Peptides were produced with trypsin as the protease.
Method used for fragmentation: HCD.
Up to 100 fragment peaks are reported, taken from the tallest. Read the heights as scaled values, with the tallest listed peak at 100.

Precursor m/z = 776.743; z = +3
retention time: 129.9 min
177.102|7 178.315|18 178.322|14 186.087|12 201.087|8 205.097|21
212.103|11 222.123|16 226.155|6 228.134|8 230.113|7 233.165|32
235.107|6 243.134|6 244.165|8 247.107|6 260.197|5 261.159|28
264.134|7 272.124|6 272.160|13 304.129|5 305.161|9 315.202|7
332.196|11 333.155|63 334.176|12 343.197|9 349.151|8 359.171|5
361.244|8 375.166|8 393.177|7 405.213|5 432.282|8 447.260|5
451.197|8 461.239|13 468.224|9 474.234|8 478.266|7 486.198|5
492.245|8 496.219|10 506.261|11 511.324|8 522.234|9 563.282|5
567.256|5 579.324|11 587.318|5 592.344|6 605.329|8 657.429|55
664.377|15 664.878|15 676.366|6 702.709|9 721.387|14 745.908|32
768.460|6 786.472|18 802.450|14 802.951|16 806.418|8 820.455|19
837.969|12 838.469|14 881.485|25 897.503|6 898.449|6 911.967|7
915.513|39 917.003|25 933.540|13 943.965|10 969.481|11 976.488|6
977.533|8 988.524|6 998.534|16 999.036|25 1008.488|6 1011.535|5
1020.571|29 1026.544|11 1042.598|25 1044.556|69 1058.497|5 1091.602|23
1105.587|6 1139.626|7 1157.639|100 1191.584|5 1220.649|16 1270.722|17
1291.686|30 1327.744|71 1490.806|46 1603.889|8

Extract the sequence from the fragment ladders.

The precursor, m/z 776.743 with charge state 3+, has neutral mass 2327.207 Da.

The y ladder begins at 19.018 (water plus a proton) and is read from the C-terminus:
y2 260.197: +241.179 = possibly K + L/I (order not shown)
y3 361.244: +101.047 = T
y4 432.282: +71.038 = A
y6 657.429: +225.147 = possibly K + P (order not shown)
y7 786.472: +129.043 = E
y8 915.513: +129.041 = E
y9 1044.556: +129.043 = E
y10 1157.639: +113.083 = L/I
y11 1270.722: +113.083 = L/I
y12 1327.744: +57.022 = G
y13 1490.806: +163.062 = Y
y14 1603.889: +113.083 = L/I
From the last y ion to the whole peptide (MH+): 724.33 = an unassigned stretch

Series: b; read from: N-terminus; start: a proton (1.007):
b2 205.097: +204.090 = possibly F + G (order not shown)
b3 333.155: +128.058 = Q
b4 496.219: +163.064 = Y
b5 567.256: +71.037 = A
b 1058.497: +491.241 = an unassigned stretch

From b 567.256, y 1603.889 and the neutral mass: 158.08 = possibly A + S, or G + T (order not shown)

These steps get as far as [gap 204.090]QYA[gap 158.08]LYGLLEEE[gap 225.147]AT[gap 241.179], leaving the gaps open. Read L as L or I.

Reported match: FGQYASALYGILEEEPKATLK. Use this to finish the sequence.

Gap 204.090 -> FG (204.090)
Gap 158.08 -> SA (158.069)
Gap 225.147 -> PK (225.148)
Gap 241.179 -> LK (241.179)
Calculated mass 2327.205 Da; observed 2327.207 Da.

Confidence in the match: firm
Peak assignments: 260.197 [y2] | 361.244 [y3] | 432.282 [y4] | 657.429 [y6] | 786.472 [y7] | 915.513 [y8] | 1044.556 [y9] | 1157.639 [y10] | 579.324 [y10²⁺] | 1270.722 [y11] | 1327.744 [y12] | 664.377 [y12²⁺] | 1490.806 [y13] | 745.908 [y13²⁺] | 1603.889 [y14] | 802.450 [y14²⁺] | 837.969 [y15²⁺] | 881.485 [y16²⁺] | 917.003 [y17²⁺] | 998.534 [y18²⁺] | 205.097 [b2] | 333.155 [b3] | 496.219 [b4] | 567.256 [b5] | 1058.497 [b10] | 768.460 [y7-H2O] | 897.503 [y8-H2O] | 1026.544 [y9-H2O] | 1139.626 [y10-H2O] | 177.102 [a2] | 305.161 [a3] | 468.224 [a4] | 186.087 [internal GQ] | 212.103 [internal ASA-H2O] | 226.155 [internal PK] | 230.113 [internal ASA] | 235.107 [internal YA] | 243.134 [internal LE] | 272.160 [internal SAL] | 334.176 [internal LYG] | 343.197 [internal ASAL] | 349.151 [internal GQY] | 393.177 [internal YASA] | 405.213 [internal ALYG] | 447.260 [internal LYGI] | 511.324 [internal PKATL] | 664.878 [y12²⁺ 13C] | 802.951 [y14²⁺ 13C] | 838.469 [y15²⁺ 13C] | 999.036 [y18²⁺ 13C]